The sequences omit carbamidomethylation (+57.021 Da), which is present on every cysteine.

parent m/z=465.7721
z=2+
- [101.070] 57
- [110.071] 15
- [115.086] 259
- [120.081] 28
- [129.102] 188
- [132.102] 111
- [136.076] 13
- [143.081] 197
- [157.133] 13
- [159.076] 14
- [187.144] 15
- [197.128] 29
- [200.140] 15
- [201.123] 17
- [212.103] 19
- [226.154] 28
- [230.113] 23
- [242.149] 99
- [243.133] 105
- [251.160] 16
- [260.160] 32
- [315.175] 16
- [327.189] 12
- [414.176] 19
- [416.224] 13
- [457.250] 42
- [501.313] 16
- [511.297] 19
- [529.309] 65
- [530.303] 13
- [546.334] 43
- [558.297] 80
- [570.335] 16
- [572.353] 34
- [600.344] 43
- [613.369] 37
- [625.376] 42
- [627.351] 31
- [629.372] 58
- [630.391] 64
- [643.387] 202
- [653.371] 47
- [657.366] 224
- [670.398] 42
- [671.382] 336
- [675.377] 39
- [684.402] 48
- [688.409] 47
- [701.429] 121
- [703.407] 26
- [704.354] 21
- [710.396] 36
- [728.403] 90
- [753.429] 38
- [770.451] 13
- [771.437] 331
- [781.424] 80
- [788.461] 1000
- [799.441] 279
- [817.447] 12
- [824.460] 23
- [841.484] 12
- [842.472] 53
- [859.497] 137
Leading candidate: AASARTLQL
Confidence: 99%
Competing matches: none
Theoretical neutral mass: 929.5294 Da
Precursor mass error: +0.2 ppm
Explained intensity: 74%
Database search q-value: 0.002
Neutral mass: 929.530 Da
Matched peaks:
y7 788.461
b7 671.382
y7-17 771.437
b8 799.441
a2 115.086
a7 643.387
b2 143.081
y8 859.497
y6 701.429
y1 132.102
y2-17 243.133
y2-18 242.149
b6 558.297
b8-18 781.424
y5 630.391
imm(Q) 101.070
y8-17 842.472
y6-17 684.402
b7-18 653.371
b5 457.250
y5-17 613.369
y2 260.160
b3 230.113
b3-18 212.103
int SAR 315.175
int AS 159.076
a6 530.303
int SART 416.224
y7-18 770.451
b7-18(2+) 327.189
y8-18 841.484

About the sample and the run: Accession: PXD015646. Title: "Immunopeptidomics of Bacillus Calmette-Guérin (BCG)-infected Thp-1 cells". Experimental condition: organism: Homo sapiens infected with Mycobacterium bovis BCG; strain: THP-1; material: macrophage-like cells (PMA-differentiated); treatment: infection with BCG-GFP; extract: HLA class I-bound peptides (W6/32 immunoprecipitation); fraction: pooled even HPLC fractions. Was there a digestion step? No, the peptides were measured without protease treatment. Mass spectrometer used: Orbitrap Fusion Lumos.